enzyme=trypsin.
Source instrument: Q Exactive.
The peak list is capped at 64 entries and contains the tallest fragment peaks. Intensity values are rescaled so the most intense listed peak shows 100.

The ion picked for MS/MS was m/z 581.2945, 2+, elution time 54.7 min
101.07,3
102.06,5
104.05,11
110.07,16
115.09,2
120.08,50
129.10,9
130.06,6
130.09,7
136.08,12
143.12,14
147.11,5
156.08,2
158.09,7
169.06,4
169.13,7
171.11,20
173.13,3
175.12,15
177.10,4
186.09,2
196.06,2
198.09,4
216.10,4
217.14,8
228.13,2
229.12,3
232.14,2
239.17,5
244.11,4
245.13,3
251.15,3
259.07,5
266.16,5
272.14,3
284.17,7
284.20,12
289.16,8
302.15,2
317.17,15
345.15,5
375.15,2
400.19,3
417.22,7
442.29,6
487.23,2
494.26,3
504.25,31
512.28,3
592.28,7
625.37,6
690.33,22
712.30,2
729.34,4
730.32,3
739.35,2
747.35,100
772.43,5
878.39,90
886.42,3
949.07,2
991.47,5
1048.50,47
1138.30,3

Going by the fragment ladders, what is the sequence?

Precursor: m/z 581.2945; charge: 2+; neutral mass: 1160.574 Da.

Series: y; read from: C-terminus; start: water plus a proton (19.018):
y1 175.12: +156.10 = R
y2 232.14: +57.02 = G
y3 289.16: +57.02 = G
y4 417.22: +128.06 = Q
y5 504.25: +87.03 = S
y6 690.33: +186.08 = W
y7 747.35: +57.02 = G
y8 878.39: +131.04 = M
y9 991.47: +113.08 = L/I
y10 1048.50: +57.03 = G
Remainder from the last y ion to MH+: 113.08 = L/I

Starting from a proton (1.007), the b series reads from the N-terminus:
b2 171.11: +170.10 = a gap that could be A + V, or G + L/I
b3 284.20: +113.09 = L/I

It matches IGIMGWSQGGR, which is 1160.576 Da by calculation. Note that the steps do not separate L from I.

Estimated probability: 0.99
Peaks accounted for: 101.07 -> imm. Q, 104.05 -> imm. M, 143.12 -> a2, 158.09 -> y1-NH3, 171.11 -> b2, 175.12 -> y1, 186.09 -> internal QG, 198.09 -> internal SQ-H2O, 216.10 -> internal SQ, 217.14 -> internal IM-CO, 232.14 -> y2, 244.11 -> internal GW, 245.13 -> internal IM, 272.14 -> y3-NH3, 284.20 -> b3, 289.16 -> y3, 302.15 -> internal GIM, 375.15 -> internal MGW, 400.19 -> y4-NH3, 417.22 -> y4, 487.23 -> y5-NH3, 504.25 -> y5, 690.33 -> y6, 729.34 -> y7-H2O, 730.32 -> y7-NH3, 747.35 -> y7, 878.39 -> y8, 991.47 -> y9, 1048.50 -> y10